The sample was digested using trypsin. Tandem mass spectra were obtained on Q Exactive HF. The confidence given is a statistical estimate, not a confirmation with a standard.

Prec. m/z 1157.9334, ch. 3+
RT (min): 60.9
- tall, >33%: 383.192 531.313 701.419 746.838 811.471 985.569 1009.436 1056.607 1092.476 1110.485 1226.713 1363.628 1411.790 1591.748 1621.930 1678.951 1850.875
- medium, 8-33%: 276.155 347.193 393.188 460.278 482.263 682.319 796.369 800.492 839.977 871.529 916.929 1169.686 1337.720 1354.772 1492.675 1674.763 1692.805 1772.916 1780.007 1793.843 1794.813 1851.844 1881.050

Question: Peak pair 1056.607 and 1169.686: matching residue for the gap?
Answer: It works out to 113.079, which fits leucine or isoleucine (L/I) (residue mass 113.084).

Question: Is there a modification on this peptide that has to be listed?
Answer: No, nothing to report.

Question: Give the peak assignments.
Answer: y2 276.155 | y3 347.193 | y4 460.278 | y5 531.313 | y7 701.419 | y8 800.492 | y9 871.529 | y10 985.569 | y11 1056.607 | y12 1169.686 | y13 1226.713 | y14 1354.772 | y15 1411.790 | y17 1621.930 | y17²⁺ 811.471 | y18 1678.951 | y18²⁺ 839.977 | y19 1780.007 | y20 1881.050 | b4 393.188 | b9 1009.436 | b10 1110.485 | b13 1363.628 | b13²⁺ 682.319 | b14 1492.675 | b14²⁺ 746.838 | b15 1591.748 | b15²⁺ 796.369 | b16 1692.805 | b17 1793.843 | b18 1850.875 | b10-H2O 1092.476 | b16-H2O 1674.763 | b18-H2O²⁺ 916.929 | PGVE internal 383.192 | PGVEV internal 482.263

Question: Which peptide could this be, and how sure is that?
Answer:
1) TPGHPENFETPGVEVTTGPLGQGIANAVGLALAEK [99%]

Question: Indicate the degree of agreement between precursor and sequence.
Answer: By calculation the m/z is 1157.9300, which means an error of +2.9 ppm.

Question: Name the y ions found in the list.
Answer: y2, y3, y4, y5, y7, y8, y9, y10, y11, y12, y13, y14, y15, y17, y18, y19 and y20.